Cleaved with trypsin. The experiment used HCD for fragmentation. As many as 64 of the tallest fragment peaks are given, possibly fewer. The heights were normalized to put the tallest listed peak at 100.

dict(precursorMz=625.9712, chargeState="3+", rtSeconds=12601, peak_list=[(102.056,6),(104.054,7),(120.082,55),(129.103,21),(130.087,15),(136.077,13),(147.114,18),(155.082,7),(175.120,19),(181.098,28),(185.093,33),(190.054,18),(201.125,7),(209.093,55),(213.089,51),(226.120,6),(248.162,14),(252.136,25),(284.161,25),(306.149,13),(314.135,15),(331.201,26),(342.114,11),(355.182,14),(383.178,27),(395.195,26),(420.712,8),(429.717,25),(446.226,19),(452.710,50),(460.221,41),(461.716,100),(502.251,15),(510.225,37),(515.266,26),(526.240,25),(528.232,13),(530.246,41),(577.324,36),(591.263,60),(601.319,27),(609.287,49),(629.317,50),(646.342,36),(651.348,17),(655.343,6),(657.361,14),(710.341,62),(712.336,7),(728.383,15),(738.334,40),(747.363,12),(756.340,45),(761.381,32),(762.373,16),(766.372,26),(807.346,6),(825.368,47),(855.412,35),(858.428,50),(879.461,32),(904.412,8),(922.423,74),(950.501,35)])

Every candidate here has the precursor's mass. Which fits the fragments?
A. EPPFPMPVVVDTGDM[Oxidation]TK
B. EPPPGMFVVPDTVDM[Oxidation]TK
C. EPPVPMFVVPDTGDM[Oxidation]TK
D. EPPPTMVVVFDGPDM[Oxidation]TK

Candidate B. Matched b and y ions stand at 4 for A, 10 for B, 4 for C and 5 for D.

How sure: 99%
Annotation: {"a1": 102.056, "immonium M": 104.054, "immonium F": 120.082, "y1-H2O": 129.103, "y1-NH3": 130.087, "y1": 147.114, "internal PG": 155.082, "internal PD-CO": 185.093, "internal TV": 201.125, "b2-H2O": 209.093, "internal PD": 213.089, "y2": 248.162, "internal PPG": 252.136, "b3-H2O": 306.149, "internal PDT": 314.135, "y3-CH4SO": 331.201, "internal PPGM": 383.178, "y3": 395.195, "y8-CH4SO++": 429.717, "y4-CH4SO": 446.226, "y8-H2O++": 452.710, "b5-H2O": 460.221, "y8++": 461.716, "y4": 510.225, "internal PDTVD": 528.232, "internal PPGMF": 530.246, "b6-H2O": 591.263, "internal PPGMFV": 629.317, "y6-CH4SO": 646.342, "y6": 710.341, "b7-H2O": 738.334, "b7": 756.340, "y7": 825.368, "b8": 855.412, "y8-CH4SO": 858.428, "y8-H2O": 904.412, "y8": 922.423}